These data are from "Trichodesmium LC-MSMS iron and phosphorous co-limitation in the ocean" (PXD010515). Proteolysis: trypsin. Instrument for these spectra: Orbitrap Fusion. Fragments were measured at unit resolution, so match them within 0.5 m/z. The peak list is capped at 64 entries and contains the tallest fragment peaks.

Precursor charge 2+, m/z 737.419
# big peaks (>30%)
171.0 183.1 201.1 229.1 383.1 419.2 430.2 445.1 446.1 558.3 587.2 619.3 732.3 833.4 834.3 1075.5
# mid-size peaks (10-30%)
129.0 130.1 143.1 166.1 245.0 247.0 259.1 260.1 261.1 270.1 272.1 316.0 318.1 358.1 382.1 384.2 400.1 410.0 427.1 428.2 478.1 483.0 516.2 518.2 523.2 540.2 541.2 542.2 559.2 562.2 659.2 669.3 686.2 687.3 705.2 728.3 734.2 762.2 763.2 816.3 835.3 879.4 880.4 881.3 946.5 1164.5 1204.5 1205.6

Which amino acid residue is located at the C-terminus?
Lysine, symbol K.

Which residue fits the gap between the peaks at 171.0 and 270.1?
Here the gap is 99.1, a match for valine (V) with its residue mass of 99.1.

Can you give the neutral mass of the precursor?
Applying (m/z − 1.00728) × 2 yields 1472.823 Da.

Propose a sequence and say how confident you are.
GLVEELFQQGLIK
Probability: 99%

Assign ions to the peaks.
  833.4 y7+
  430.2 y4+
  558.3 y5+
  1075.5 y9+
  834.3 y7+ iso1
  171.0 b2+
  1204.5 y10+
  129.0 y1-H2O+
  540.2 y5-H2O+
  686.2 y6+
  669.3 y6-NH3+
  260.1 y2+
  816.3 y7-NH3+
  946.5 y8+
  143.1 a2+
  270.1 b3+
  728.3 precursor-H2O++

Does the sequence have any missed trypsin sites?
None.

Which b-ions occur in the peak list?
b2 and b3.